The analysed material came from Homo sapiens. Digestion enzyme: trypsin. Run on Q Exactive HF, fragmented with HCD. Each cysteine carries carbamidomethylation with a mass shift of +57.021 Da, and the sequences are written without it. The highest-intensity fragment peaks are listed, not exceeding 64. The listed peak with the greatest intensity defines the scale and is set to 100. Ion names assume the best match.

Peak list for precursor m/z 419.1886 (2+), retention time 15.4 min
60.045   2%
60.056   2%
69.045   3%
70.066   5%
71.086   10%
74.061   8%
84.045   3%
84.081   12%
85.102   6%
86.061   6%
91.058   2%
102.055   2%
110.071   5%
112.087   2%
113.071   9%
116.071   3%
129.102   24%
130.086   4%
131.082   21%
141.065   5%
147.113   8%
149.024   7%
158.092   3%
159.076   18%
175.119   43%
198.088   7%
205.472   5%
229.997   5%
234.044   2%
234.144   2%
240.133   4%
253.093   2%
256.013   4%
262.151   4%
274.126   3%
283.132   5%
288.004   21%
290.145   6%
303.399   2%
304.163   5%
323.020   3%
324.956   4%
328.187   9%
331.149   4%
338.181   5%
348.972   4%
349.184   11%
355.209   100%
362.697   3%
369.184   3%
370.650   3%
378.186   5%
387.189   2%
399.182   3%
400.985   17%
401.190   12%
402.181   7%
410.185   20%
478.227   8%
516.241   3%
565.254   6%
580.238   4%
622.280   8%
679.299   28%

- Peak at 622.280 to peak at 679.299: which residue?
  Peak-to-peak difference 57.019; matches glycine (G), residue mass 57.021.

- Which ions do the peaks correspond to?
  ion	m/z
y1 +R	175.12
y2 +S	262.15
y3 +S	349.18
y4 +E	478.23
y5 +S	565.25
y5^2	283.13
y6 +G	622.28
y7 +G	679.30
b2 +GT	159.08
y1-NH3	158.09
y5-H2O^2	274.13
y7-H2O^2	331.15
b2-H2O	141.07
b3-H2O	198.09
a2	131.08
precursor-H2O^2	410.19
Imm-S	60.05
Imm-T	74.06
Imm-E-H2O	84.05
Imm-E	102.06
Imm-R-NH3	112.09

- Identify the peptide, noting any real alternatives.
  GTGGSESSR - confident, 99%

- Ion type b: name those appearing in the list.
  b2.

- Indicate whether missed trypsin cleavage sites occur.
  It has none.